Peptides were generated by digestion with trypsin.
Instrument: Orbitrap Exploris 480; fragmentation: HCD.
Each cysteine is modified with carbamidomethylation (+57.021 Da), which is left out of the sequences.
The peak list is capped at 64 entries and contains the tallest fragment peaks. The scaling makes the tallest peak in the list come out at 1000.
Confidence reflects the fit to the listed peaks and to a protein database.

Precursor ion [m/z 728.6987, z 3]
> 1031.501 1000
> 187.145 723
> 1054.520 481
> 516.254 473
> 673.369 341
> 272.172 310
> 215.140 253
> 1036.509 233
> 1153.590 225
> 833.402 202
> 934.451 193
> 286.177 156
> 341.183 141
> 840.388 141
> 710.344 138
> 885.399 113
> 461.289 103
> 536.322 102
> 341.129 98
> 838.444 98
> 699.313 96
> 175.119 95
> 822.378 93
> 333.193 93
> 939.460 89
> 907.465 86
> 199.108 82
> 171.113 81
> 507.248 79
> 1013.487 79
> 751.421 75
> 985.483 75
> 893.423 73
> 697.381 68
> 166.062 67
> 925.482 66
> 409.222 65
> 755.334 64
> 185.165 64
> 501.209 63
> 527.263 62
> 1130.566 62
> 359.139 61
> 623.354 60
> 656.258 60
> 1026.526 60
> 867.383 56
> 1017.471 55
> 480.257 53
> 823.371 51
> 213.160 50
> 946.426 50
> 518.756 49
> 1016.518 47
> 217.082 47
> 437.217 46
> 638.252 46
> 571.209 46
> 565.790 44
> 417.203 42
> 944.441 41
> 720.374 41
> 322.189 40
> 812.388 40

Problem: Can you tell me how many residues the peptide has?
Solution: Length: 19 residues.

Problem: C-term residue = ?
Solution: Lysine, i.e. K.

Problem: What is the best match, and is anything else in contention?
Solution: TIAIHSQSSEVPTCPDKWK (confidence 99%)

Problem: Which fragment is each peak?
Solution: 333.193 -> y2, 461.289 -> y3, 673.369 -> y5, 833.402 -> y6, 417.203 -> y6++, 934.451 -> y7, 1031.501 -> y8, 516.254 -> y8++, 1130.566 -> y9, 565.790 -> y9++, 893.423 -> y15++, 985.483 -> y17++, 215.140 -> b2, 286.177 -> b3, 536.322 -> b5, 623.354 -> b6, 838.444 -> b8, 925.482 -> b9, 1054.520 -> b10, 1153.590 -> b11, 1013.487 -> y8-H2O, 507.248 -> y8-H2O++, 907.465 -> b9-H2O, 1036.509 -> b10-H2O, 518.756 -> b10-H2O++, 187.145 -> a2, 1026.526 -> a10, 171.113 -> PT-CO internal, 199.108 -> PT internal, 217.082 -> SE internal, 322.189 -> AIH internal, 341.129 -> PTC-H2O internal, 341.183 -> PDK internal, 359.139 -> PTC internal, 409.222 -> AIHS internal, 527.263 -> PDKW internal, 699.313 -> PTCPDK internal

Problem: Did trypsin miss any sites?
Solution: 1, located after K17.

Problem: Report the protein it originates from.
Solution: Collagen IV NC1 domain-containing protein (A0A8R2LTC3), residues 1641 to 1659.

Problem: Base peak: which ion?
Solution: m/z 1031.501 = y8; the last 8 residues (PTCPDKWK), charge 1+.

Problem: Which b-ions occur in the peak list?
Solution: b2, b3, b5, b6, b8, b9, b10 and b11.